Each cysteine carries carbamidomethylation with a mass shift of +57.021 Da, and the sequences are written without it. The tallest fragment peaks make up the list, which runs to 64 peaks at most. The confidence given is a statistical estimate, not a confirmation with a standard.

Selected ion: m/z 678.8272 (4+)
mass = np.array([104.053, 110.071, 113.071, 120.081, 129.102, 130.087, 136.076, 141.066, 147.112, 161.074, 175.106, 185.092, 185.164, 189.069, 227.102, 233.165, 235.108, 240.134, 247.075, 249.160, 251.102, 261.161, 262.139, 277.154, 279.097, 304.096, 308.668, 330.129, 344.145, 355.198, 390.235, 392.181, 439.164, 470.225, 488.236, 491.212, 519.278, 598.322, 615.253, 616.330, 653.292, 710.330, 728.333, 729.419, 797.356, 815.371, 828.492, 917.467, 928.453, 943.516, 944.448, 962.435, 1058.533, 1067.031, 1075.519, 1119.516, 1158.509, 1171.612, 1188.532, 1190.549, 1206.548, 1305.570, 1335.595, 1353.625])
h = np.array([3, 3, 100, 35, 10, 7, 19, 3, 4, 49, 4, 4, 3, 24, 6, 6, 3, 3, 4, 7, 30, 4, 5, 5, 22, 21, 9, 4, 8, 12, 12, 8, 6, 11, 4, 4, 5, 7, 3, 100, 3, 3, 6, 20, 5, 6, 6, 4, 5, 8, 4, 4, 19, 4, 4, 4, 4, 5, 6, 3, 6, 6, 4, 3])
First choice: GMDYLFSQHDLSFLDDVIPEKDK
Assignment confidence: almost certain, 99%
Monoisotopic mass: 2711.2789 Da
Error: +0.3 ppm
Precursor neutral mass: 2711.280 Da
Marked peaks: y1 at 147.112, y2 at 262.139, y3 at 390.235, y4 at 519.278, y5 at 616.330, y5 2+ at 308.668, y6 at 729.419, y7 at 828.492, y8 at 943.516, y9 at 1058.533, y10 at 1171.612, y18 2+ at 1067.031, b2 at 189.069, b3 at 304.096, y1-H2O at 129.102, y1-NH3 at 130.087, y5-H2O at 598.322, a2 at 161.074, internal PE at 227.102, internal LF-CO at 233.165, internal FS at 235.108, internal MD at 247.075, internal YL-CO at 249.160, internal DY-CO at 251.102, internal LF at 261.161, internal YL at 277.154, internal DY at 279.097, internal DDV at 330.129, internal LDD at 344.145, internal PEK at 355.198, internal DYL at 392.181, internal PEKD at 470.225, internal FLDD at 491.212, M immonium at 104.053, H immonium at 110.071, F immonium at 120.081, Y immonium at 136.076

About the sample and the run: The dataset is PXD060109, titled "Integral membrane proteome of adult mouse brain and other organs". Organism(s): Mus musculus. Recorded for this sample: genotype: wild type; material: kidney; extract: integral membrane fraction (carbonate-extracted); time: adult. Proteolysis was carried out with trypsin.